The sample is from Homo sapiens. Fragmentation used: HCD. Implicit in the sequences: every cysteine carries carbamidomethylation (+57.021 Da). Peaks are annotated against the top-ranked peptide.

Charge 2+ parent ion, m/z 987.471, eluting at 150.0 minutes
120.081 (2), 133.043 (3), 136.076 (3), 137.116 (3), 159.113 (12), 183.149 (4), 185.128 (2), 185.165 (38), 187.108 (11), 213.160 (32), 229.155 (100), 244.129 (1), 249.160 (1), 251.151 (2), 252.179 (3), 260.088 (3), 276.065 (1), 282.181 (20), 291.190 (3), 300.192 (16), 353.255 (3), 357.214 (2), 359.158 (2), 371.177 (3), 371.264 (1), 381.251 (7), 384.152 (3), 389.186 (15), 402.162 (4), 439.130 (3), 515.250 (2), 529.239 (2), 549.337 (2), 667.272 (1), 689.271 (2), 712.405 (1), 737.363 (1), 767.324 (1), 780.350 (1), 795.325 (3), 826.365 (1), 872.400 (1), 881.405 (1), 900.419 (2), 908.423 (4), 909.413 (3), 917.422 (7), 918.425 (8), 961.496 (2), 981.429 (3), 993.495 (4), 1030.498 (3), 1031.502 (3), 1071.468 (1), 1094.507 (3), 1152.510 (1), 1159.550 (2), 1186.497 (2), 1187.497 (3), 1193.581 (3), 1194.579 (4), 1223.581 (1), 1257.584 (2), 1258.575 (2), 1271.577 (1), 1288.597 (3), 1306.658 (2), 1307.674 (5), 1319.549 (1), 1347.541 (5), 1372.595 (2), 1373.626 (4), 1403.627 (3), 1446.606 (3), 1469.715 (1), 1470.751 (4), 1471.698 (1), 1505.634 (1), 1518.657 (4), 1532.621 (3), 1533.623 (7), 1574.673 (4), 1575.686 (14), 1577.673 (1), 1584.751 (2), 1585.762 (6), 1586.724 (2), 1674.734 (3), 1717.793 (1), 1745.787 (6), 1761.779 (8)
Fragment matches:
| m/z | ion |
|---|---|
| 133.043 | imm(C(cam)) |
| 136.076 | imm(Y) |
| 159.113 | internal VS-CO |
| 185.165 | a2 |
| 187.108 | internal VS |
| 213.160 | b2 |
| 229.155 | y2 |
| 244.129 | internal SVG |
| 251.151 | internal IH |
| 276.065 | internal DC |
| 282.181 | b3-H2O |
| 300.192 | b3 |
| 359.158 | internal SVGD |
| 371.177 | y3-H2O |
| 381.251 | b4-H2O |
| 389.186 | y3 |
| 439.130 | internal YDC |
| 529.239 | internal HIYD |
| 667.272 | y5 |
| 780.350 | y6 |
| 917.422 | y7 |
| 918.425 | y7+i |
| 1030.498 | y8 |
| 1031.502 | y8+i |
| 1159.550 | y9 |
| 1194.579 | b11 |
| 1271.577 | y10-NH3 |
| 1288.597 | y10 |
| 1403.627 | y11 |
| 1518.657 | y12 |
| 1575.686 | y13 |
| 1585.762 | b14 |
| 1674.734 | y14 |
| 1745.787 | b15 |
| 1761.779 | y15 |
Sequence: IVSVGDDQ[Deamidated]EIHIYDCPI
Reliability: strong
Molecular formula: C86H132N20O31S
Monoisotopic mass: 1972.9088 Da
Explained intensity: 72%